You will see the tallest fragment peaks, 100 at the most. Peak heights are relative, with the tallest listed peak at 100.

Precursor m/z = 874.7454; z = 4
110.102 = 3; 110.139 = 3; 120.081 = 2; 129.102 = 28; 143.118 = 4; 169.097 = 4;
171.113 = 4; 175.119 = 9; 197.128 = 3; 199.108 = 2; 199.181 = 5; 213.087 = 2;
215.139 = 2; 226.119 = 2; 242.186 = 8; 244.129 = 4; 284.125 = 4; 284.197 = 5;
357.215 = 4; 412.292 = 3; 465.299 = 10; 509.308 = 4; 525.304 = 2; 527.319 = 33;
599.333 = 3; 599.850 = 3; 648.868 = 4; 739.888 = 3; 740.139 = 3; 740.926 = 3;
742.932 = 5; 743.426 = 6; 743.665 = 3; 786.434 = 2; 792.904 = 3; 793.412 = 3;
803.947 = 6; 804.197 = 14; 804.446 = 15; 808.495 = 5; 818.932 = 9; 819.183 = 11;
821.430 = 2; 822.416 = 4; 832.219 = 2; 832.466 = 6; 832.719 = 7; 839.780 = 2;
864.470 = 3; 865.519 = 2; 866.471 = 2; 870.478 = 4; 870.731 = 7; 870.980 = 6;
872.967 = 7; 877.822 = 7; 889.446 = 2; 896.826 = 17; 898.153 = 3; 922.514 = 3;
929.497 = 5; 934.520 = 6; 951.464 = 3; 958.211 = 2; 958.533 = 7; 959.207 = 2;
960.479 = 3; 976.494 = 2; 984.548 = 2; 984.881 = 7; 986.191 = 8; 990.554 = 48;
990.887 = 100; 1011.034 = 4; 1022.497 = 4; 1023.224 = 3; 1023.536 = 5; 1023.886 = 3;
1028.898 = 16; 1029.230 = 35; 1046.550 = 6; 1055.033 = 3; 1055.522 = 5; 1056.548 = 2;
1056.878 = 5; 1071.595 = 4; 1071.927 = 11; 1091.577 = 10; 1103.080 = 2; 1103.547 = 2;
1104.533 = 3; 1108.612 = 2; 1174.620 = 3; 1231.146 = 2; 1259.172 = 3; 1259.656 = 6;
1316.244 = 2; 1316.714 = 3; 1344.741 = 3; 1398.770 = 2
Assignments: 120.081 -> imm. F, 143.118 -> a2, 171.113 -> b2, 175.119 -> y1, 284.125 -> DPA internal, 284.197 -> b3, 357.215 -> IKD internal, 412.292 -> b4, 465.299 -> y8^2, 509.308 -> b5-H2O, 527.319 -> b5, 599.850 -> y11^2, 742.932 -> y14^2, 803.947 -> y30^4, 804.197 -> y30^4 M+1, 804.446 -> y30^4 M+2, 808.495 -> b8, 832.219 -> y31^4, 832.466 -> y31^4 M+1, 832.719 -> y31^4 M+2, 865.519 -> b9, 870.478 -> parent-NH3^4, 870.731 -> parent-NH3^4 M+1, 870.980 -> b17^2, 877.822 -> y24^3, 896.826 -> y25^3, 934.520 -> y26^3, 958.211 -> y27^3, 990.554 -> y28^3, 990.887 -> y28^3 M+1, 1028.898 -> y29^3, 1029.230 -> y29^3 M+1, 1071.595 -> y30^3, 1071.927 -> y30^3 M+1, 1259.172 -> y23-NH3^2, 1316.244 -> y24^2, 1316.714 -> b14-NH3, 1344.741 -> y25^2
Rank 1: GLIKDPALGPVSANFLFRDSAKPGDTITLGIRR (90%)
Modifications: none | Elemental formula: C157H259N45O45 | Monoisotopic mass: 3494.9362 Da | Precursor mass error: +4.7 ppm | Backbone bonds with an ion: 13 of 32 | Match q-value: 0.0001 | Protein match: Trypsin-like protein serine protease typically periplasmic contain C-terminal PDZ domain-like protein (Amuc_0670, B2UPX2) | Organism: Akkermansia muciniphila | Observed mass: 3494.952 Da | Residues whose order the peaks leave open: G1-L2, P10-F17, R18-D19, S20-K22, P23-D25, T26-R32

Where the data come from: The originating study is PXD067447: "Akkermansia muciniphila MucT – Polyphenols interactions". In terms of species, the sample is from Akkermansia muciniphila ATCC BAA-835. Experimental condition: strain: MucT (ATCC BAA-835); material: cells; medium: basal medium; treatment: vehicle control; time: 12 h. Digestion enzyme: trypsin. MS/MS on Orbitrap Exploris 480, fragmentation by HCD.